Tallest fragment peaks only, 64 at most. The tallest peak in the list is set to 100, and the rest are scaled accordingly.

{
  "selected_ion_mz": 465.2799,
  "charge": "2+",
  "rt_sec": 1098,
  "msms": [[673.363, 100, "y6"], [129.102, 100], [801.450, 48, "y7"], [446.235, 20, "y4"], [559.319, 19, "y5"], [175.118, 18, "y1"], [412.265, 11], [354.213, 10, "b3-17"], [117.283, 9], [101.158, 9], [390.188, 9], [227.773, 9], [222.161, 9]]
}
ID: KKNIAAER
Assignment confidence: very strong
Mods: none
Elemental formula: C39H72N14O12
Calculated monoisotopic mass: 928.5454 Da
Matched intensity: 58%
Bonds covered: 5 of 7
Observed mass: 928.545 Da

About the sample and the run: Species of origin: Homo sapiens. Recorded for this sample: run type: fraction series; material: kidney cortex biopsy, pooled; fraction: gel slice 06. Enzyme used for proteolysis: trypsin. MS used: Q Exactive HF.